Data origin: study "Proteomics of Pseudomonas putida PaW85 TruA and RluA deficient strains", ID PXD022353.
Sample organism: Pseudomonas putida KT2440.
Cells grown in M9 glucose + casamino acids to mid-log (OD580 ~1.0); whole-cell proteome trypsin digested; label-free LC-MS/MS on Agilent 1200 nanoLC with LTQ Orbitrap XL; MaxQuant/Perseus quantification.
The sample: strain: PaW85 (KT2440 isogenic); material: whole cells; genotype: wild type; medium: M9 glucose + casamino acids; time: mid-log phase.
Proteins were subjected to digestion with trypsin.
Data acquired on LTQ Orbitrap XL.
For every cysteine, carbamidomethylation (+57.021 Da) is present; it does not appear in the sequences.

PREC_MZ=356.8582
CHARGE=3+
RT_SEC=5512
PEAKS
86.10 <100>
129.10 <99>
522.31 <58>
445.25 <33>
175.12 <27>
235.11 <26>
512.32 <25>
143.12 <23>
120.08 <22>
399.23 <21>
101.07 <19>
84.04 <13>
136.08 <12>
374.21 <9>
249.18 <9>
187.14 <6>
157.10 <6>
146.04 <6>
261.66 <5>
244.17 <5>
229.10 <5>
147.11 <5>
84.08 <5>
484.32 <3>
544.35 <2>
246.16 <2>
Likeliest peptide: GVDFQPHLR, probability 90%
PTMs: none
Monoisotopic mass: 1067.5512 Da
Precursor error: +1.4 ppm
Cleavages seen: 3 of 8
Precursor neutral mass: 1067.553 Da
Order not fixed by the main ion series: G1-V2, D3-Q5, P6-L8
Ions assigned:
ion	m/z
y1 +R	175.12
y4 +PHL	522.31
y4 2+	261.66
b2 +GV	157.10
a2	129.10
imm(Q-NH3)	84.04
imm(L/I)	86.10
imm(Q)	101.07
imm(F)	120.08